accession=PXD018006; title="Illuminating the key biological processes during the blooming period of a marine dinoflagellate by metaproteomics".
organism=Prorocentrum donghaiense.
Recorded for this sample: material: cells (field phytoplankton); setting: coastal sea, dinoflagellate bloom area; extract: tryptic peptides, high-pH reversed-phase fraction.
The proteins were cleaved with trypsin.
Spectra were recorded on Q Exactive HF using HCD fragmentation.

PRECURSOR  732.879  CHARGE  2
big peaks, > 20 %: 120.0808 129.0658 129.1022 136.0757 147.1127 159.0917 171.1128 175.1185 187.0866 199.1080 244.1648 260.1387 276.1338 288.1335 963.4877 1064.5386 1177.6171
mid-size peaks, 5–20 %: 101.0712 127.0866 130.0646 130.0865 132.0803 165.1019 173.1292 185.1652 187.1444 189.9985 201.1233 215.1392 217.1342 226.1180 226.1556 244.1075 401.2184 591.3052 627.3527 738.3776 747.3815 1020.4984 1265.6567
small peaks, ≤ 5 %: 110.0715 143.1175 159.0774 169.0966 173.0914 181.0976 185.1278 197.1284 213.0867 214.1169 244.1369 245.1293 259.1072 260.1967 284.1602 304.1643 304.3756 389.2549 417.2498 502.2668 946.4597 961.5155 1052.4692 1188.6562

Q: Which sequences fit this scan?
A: TWLTPQFSVTER
Confidence: confident

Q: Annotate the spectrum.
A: y1 (175.1185) | y2 (304.1643) | y5 (591.3052) | y6 (738.3776) | y8 (963.4877) | y9 (1064.5386) | y10 (1177.6171) | b2 (288.1335) | b3 (401.2184) | b4 (502.2668) | y8-NH3 (946.4597) | a2 (260.1387) | int TP-CO (171.1128) | int VT-CO (173.1292) | int TP-H2O (181.0976) | int LT-CO (187.1444) | int LT-H2O (197.1284) | int TP (199.1080) | int VT (201.1233) | int LT (215.1392) | int PQ (226.1180) | int QF (276.1338) | imm(Q) (101.0712) | imm(F) (120.0808) | imm(W) (159.0917)

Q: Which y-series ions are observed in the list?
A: y1, y2, y5, y6, y8, y9 and y10.

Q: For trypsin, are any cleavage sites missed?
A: Missed sites: 0.

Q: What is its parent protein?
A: NodB homology domain-containing protein (PCOR1329_LOCUS50381, A0ABN9URJ6, Prorocentrum cordatum), residues 384 to 395; the same sequence is also encoded elsewhere (other genes: 2).